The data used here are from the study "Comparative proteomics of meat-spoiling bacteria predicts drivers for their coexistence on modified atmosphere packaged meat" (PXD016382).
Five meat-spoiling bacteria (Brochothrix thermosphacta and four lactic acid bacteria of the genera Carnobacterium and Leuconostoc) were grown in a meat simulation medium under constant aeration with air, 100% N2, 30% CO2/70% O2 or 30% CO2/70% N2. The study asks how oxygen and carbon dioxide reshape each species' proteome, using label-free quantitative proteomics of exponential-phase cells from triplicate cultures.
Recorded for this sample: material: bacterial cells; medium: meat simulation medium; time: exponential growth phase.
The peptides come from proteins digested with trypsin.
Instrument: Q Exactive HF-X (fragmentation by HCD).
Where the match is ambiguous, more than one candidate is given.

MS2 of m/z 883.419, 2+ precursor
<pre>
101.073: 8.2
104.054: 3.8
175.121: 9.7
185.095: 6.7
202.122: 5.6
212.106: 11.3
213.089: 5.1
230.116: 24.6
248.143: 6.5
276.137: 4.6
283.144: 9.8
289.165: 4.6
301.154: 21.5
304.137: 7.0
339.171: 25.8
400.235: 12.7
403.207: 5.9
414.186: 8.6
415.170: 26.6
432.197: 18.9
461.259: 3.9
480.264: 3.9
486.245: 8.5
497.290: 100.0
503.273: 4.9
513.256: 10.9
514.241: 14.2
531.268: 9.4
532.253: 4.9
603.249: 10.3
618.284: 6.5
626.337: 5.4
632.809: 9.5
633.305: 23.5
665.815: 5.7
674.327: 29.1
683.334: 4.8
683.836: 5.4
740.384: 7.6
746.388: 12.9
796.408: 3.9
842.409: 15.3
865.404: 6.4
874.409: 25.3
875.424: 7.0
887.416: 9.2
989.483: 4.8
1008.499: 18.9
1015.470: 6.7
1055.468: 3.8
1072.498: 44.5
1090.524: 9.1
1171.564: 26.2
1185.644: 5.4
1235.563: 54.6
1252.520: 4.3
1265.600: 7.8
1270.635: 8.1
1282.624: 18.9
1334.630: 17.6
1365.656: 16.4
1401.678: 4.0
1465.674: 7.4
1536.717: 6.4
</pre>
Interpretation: QTAMVYGQM(+15.99)NEPPGAR
Estimated confidence: 0.99
Next best: none found
Mods: oxidation on M9
Calculated mass: 1764.7923 Da
Bonds covered: 12 of 15
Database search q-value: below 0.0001
Assignments:
101.073 → a1
104.054 → immonium M
175.121 → y1
202.122 → a2
212.106 → b2-H2O
213.089 → b2-NH3
230.116 → b2
283.144 → b3-H2O
301.154 → b3
304.137 → internal-TAM
400.235 → y4
403.207 → internal-TAMV
414.186 → b4-H2O
415.170 → b4-NH3
432.197 → b4
480.264 → y5-NH3
497.290 → y5
503.273 → a5
513.256 → b5-H2O
514.241 → b5-NH3
531.268 → b5
618.284 → y11++
626.337 → y6
740.384 → y7
874.409 → precursor-H2O++
887.416 → y8
1008.499 → y10-CH4SO
1015.470 → y9
1055.468 → y10-NH3
1072.498 → y10
1171.564 → y11-CH4SO
1235.563 → y11
1252.520 → b11-NH3
1270.635 → y12-CH4SO
1334.630 → y12
1401.678 → y13-CH4SO
1465.674 → y13
1536.717 → y14